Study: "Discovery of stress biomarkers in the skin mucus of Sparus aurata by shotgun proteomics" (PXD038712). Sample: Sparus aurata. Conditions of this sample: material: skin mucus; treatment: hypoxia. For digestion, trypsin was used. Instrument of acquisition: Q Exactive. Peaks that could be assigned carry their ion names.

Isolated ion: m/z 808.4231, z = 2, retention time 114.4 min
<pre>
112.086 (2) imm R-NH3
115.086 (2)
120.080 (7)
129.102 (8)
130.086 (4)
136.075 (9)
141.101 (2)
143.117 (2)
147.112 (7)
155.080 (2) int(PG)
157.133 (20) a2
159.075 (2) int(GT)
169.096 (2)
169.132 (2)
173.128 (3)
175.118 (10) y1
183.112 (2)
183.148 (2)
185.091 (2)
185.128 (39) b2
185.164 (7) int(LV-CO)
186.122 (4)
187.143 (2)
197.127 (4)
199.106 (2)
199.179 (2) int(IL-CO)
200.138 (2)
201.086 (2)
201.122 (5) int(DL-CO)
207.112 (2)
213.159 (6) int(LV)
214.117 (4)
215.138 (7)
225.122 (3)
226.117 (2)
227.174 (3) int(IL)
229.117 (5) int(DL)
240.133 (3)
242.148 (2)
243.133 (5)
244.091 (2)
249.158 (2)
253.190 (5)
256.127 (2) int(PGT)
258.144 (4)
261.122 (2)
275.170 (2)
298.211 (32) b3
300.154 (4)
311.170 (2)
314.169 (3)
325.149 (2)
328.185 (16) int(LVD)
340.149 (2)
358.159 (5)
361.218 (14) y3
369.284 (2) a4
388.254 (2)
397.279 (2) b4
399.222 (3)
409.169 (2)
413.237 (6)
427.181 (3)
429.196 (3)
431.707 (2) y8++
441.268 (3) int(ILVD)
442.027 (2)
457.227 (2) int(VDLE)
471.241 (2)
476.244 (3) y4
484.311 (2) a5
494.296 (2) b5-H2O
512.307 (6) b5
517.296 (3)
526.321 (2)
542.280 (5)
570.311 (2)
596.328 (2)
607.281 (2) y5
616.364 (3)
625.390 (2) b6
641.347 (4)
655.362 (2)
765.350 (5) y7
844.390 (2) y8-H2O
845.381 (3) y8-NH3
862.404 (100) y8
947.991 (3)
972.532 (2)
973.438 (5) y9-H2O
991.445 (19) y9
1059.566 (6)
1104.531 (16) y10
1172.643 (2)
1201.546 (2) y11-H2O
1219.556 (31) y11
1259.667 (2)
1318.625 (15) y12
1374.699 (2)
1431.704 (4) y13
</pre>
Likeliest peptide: AILVDLEPGTMDSVR (prob. 80%); else ALLVDLEPGTMDSVR (prob. 15%)
Mass alone cannot separate the I and L versions.
Another precursor seems to contribute: ELDSLSNEIVELQK, 2+, precursor 808.92. Ions: 147.112 [y1]; 243.133 [b2]; 275.170 [y2]; 358.159 [b3]; 388.254 [y3]; 517.296 [y4]; 616.364 [y5]; 972.532 [y8]; 1059.566 [y9]; 1172.643 [y10]; 1374.699 [y12]